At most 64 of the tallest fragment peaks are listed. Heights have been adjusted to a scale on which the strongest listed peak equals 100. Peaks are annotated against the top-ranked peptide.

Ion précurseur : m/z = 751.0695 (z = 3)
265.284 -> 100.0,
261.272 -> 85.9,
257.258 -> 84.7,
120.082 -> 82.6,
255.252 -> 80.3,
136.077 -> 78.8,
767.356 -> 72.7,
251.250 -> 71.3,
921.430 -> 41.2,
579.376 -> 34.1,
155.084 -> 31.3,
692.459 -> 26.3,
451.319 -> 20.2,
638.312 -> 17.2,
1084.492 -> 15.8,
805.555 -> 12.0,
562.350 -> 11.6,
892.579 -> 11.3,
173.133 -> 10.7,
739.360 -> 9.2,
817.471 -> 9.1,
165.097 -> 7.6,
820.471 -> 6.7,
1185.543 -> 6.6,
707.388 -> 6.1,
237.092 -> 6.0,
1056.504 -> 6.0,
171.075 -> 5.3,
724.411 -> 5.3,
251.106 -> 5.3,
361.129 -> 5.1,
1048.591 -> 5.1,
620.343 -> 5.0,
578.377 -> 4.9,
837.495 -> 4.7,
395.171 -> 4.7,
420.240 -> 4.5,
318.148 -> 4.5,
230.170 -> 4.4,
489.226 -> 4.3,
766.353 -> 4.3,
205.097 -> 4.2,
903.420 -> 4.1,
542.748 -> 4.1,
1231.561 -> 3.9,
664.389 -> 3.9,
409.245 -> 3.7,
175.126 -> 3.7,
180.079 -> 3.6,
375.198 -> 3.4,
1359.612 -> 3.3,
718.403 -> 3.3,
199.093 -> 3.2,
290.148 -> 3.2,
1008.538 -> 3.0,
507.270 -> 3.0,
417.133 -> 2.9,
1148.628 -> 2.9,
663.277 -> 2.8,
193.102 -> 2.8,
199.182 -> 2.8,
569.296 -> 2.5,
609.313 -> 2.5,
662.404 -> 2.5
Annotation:
451.319  y1
579.376  y2
692.459  y3
892.579  y5
420.240  b1
507.270  b2
638.312  b3
767.356  b4
921.430  b6
1084.492  b7
1231.561  b8
1359.612  b9
562.350  y2-17
903.420  b6-18
739.360  a4
1056.504  a7
120.082  imm F
136.077  imm Y
Top candidate: [+304.2071]-DSMEPGYFQSLLQK[+304.2071] [99%]
Modified residues: a TMTpro tag on the N-terminus and a TMTpro tag on K14; Formula: C89[13C]14H161N19[15N]4O30S; Monoisotopic mass: 2250.1852 Da; Cleavages seen: 11 of 13; Neutral mass: 2250.187 Da

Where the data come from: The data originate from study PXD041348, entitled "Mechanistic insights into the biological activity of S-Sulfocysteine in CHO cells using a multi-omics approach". The sample was taken from Cricetulus griseus. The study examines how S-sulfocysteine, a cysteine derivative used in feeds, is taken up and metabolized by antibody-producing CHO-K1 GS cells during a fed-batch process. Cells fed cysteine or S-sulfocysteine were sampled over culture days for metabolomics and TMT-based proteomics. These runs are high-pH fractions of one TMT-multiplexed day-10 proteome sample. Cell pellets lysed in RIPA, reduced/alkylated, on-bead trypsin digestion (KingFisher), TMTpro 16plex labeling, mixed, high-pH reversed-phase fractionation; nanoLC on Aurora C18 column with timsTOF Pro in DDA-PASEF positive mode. Sample details: run type: fraction series; strain: CHO-K1 GS; material: cells; extract: tryptic peptides, high pH reversed-phase fraction; fraction: fraction 3. The protease here was trypsin. MS used: timsTOF Pro.